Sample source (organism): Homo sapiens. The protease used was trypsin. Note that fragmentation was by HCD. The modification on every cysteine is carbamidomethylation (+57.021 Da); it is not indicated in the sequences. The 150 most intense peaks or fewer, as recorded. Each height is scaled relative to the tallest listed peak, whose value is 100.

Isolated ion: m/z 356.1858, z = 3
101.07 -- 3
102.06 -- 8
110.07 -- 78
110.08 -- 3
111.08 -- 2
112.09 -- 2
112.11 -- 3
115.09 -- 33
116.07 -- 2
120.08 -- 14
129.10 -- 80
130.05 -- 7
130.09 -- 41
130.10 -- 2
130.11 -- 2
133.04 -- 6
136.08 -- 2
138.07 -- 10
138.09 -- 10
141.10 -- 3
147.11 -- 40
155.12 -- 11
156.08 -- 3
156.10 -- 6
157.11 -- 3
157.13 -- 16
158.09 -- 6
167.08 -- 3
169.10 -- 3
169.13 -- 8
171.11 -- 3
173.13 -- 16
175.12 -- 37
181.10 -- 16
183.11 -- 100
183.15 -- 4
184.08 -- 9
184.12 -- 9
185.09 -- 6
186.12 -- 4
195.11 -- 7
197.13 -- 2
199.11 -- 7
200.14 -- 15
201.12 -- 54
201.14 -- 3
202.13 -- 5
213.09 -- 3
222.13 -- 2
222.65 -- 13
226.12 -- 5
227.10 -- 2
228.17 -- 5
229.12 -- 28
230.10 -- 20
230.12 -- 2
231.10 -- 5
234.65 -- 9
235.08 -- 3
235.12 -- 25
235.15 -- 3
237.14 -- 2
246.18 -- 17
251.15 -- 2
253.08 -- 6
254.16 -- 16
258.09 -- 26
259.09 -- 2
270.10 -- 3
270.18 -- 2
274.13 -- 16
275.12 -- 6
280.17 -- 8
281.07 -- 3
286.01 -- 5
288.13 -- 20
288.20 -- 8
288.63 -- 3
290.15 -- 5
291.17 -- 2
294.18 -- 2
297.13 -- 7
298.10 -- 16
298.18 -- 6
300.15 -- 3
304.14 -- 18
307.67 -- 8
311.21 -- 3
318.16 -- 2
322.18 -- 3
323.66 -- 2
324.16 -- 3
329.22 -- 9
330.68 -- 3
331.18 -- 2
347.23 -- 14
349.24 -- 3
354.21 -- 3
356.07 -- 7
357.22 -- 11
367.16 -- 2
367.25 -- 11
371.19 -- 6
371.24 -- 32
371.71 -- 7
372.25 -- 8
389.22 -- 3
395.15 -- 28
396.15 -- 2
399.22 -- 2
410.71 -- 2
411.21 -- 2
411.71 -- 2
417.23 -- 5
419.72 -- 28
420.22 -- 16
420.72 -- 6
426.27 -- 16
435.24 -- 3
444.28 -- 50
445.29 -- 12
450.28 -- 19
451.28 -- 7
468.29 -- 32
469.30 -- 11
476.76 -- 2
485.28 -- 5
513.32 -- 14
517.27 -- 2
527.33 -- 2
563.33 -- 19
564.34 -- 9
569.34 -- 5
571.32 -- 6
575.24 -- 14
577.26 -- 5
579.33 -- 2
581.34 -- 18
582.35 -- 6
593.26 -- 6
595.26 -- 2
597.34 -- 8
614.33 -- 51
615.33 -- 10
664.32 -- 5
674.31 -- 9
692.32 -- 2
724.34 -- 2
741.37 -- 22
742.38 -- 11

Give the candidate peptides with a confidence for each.
LDPCHPTVK [confident, 99%]

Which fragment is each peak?
y1-H2O at 129.10, Imm-H at 110.07, a2 at 201.12, y4 at 444.28, y1-NH3 at 130.09, y1 at 147.11, b2 at 229.12, y7²⁺ at 419.72, PCH internal at 395.15, y6 at 741.37, y5-H2O at 563.33, y5 at 581.34, y2 at 246.18, y4-H2O at 426.27, y7²⁺ iso1 at 420.22, y3 at 347.23, y4²⁺ at 222.65, y4 iso1 at 445.29, y6 iso1 at 742.38, y3-H2O at 329.22, y5-H2O iso1 at 564.34, a3 at 298.18, y7²⁺ iso2 at 420.72, PCHPT internal at 593.26, Imm-C(cam) at 133.04, y6²⁺ at 371.19, y5 iso1 at 582.35, y2-H2O at 228.17, a2 iso1 at 202.13, HPTV internal at 435.24, y5²⁺ at 291.17, y7-H2O²⁺ at 410.71, PCHPTV internal at 692.32, PCH internal iso1 at 396.15, y6-NH3 at 724.34, Imm-H iso1 at 111.08, y7-H2O²⁺ iso1 at 411.21